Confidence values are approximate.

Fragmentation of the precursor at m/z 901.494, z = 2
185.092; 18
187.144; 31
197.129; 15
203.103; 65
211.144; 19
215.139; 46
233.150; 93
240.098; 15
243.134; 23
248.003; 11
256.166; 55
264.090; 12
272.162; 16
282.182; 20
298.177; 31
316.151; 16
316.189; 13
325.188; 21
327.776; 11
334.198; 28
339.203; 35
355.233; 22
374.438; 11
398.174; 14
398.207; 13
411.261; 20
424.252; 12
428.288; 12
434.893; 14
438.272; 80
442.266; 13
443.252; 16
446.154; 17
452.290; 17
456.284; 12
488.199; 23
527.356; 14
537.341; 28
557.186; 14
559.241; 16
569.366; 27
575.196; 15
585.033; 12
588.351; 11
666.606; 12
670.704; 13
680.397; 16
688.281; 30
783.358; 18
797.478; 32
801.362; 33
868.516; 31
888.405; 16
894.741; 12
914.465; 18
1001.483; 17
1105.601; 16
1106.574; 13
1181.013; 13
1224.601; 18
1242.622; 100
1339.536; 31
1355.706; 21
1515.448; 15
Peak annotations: 233.150 = y2 +TL; 334.198 = y3 +T; 256.166 = b3 +VGV; 355.233 = b4 +V; 442.266 = b5 +S; 797.478 = b8 +ILE; 868.516 = b9 +A; 1242.622 = b13; 1355.706 = b14 +I; 215.139 = y2-H2O; 316.189 = y3-H2O; 424.252 = b5-H2O; 537.341 = b6-H2O; 316.151 = internal SDI; 443.252 = internal SILE
Top hit: VGVVSILEAGDSDILTTL
P(correct): 99%
Calculated monoisotopic mass: 1800.9721 Da; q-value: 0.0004; Protein match: Large ribosomal subunit protein eL30 (RPL30, P14120); Residues: 87-104; Species: Saccharomyces cerevisiae; Measured neutral mass: 1800.973 Da; Termini: one end was not made by the enzyme

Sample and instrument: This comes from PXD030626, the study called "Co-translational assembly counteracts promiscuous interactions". Biological source: Saccharomyces cerevisiae. Sample conditions: material: affinity pull-down eluate. Peptides were generated by digestion with trypsin. Data acquired on Orbitrap Fusion Lumos. Charge deconvolution was applied to those fragments whose charge was readable.